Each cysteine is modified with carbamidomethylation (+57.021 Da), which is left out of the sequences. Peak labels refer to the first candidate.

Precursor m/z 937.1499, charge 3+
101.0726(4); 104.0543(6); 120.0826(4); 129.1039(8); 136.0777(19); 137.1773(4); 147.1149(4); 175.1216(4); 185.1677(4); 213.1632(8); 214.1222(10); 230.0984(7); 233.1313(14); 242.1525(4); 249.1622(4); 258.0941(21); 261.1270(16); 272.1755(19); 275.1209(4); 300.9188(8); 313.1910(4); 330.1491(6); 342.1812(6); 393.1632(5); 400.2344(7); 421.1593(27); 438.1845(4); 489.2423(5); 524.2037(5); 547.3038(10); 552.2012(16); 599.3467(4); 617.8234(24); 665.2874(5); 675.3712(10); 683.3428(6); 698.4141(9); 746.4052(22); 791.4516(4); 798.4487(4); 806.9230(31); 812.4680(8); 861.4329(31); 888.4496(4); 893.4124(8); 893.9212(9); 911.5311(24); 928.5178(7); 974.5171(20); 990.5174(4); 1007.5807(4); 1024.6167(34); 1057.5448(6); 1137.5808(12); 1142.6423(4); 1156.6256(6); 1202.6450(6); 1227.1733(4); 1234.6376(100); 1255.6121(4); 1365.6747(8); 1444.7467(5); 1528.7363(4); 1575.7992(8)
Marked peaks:
1234.6376	y10
1024.6167	b9
861.4329	y7
421.1593	int. PCY
617.8234	y10^2
911.5311	b8
746.4052	y6
258.0941	int. PC
974.5171	y8
272.1755	y2
136.0777	imm. Y
261.1270	int. PY
552.2012	int. PCYM
233.1313	int. PY-CO
1137.5808	y9
214.1222	int. VN
547.3038	y4
675.3712	y5
893.9212	y14^2 iso1
698.4141	b6
1365.6747	y11
812.4680	b7
1575.7992	b13
893.4124	y14^2
213.1632	int. IV
230.0984	int. PC-CO
400.2344	y3
104.0543	imm. M
683.3428	y11^2
1444.7467	b12
489.2423	int. PYID
599.3467	b5
313.1910	int. VNV
120.0826	imm. F
101.0726	imm. Q
175.1216	y1
185.1677	int. IV-CO
1528.7363	y12
1007.5807	b9-NH3
Peptide candidates:
  IKEDIVNVIPCYMPYIDAQFQPR (confidence 99%)
Modifications: only the fixed ones
Theoretical neutral mass: 2808.3979 Da
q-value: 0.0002
Observed mass: 2808.428 Da

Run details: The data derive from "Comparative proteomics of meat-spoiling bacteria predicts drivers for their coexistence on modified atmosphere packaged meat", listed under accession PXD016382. Conditions of this sample: material: bacterial cells; medium: meat simulation medium; time: exponential growth phase. Digestion enzyme: trypsin. Instrument = Q Exactive HF-X; fragmentation = HCD.